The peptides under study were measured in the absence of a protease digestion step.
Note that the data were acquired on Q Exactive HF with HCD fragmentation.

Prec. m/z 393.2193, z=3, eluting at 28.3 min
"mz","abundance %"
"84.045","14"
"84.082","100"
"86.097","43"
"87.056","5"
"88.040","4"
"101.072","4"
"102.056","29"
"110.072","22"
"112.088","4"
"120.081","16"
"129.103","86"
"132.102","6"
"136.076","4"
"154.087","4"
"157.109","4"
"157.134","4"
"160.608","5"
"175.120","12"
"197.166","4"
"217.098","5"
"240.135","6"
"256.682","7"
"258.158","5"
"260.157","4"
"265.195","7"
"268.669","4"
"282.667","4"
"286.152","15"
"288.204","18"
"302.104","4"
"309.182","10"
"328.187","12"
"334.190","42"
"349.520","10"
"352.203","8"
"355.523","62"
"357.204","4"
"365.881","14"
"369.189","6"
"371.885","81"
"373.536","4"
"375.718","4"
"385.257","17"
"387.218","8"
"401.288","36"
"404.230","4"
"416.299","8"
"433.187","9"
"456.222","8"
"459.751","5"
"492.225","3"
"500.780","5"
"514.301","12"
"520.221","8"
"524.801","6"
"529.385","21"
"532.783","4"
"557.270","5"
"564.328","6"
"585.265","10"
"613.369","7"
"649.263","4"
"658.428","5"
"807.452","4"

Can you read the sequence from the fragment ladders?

The precursor, m/z 393.2193 with charge state 3+, has neutral mass 1176.636 Da.

y fragments, read from the C-terminus, starting with one water and one proton (19.018):
y1 132.102: +113.084 = L/I
y2 288.204: +156.102 = R
y3 401.288: +113.084 = L/I
y4 529.385: +128.097 = K
y5 658.428: +129.043 = E
The whole peptide (MH+) lies 519.22 above the last y ion, matching a stretch of undetermined residues

b ions: N-terminus first, starting mass one proton (1.007):
b2 286.152: +285.145 = perhaps E + R, or V + W (order unknown)
b3 433.187: +147.035 = M(+15.99)
b4 520.221: +87.034 = S
b5 649.263: +129.042 = E

Partial sequence: [285.145]M(ox)SEKLRL. Each L may be isoleucine.

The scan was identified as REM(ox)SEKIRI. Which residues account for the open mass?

- RE: calculated 285.144, observed 285.145
Whole peptide: calculated 1176.628 Da, measured 1176.636.

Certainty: almost certain, 99%
Peak identities: 132.102 = y1, 288.204 = y2, 401.288 = y3, 529.385 = y4, 265.195 = y4++, 658.428 = y5, 286.152 = b2, 433.187 = b3, 217.098 = b3++, 520.221 = b4, 649.263 = b5, 256.682 = y4-NH3++, 369.189 = b3-CH4SO, 456.222 = b4-CH4SO, 585.265 = b5-CH4SO, 258.158 = a2, 492.225 = a4, 371.885 = precursor-CH4SO+++, 387.218 = precursor-H2O+++, 84.045 = E-H2O immonium, 84.082 = K-NH3 immonium, 86.097 = L/I immonium, 102.056 = E immonium, 112.088 = R-NH3 immonium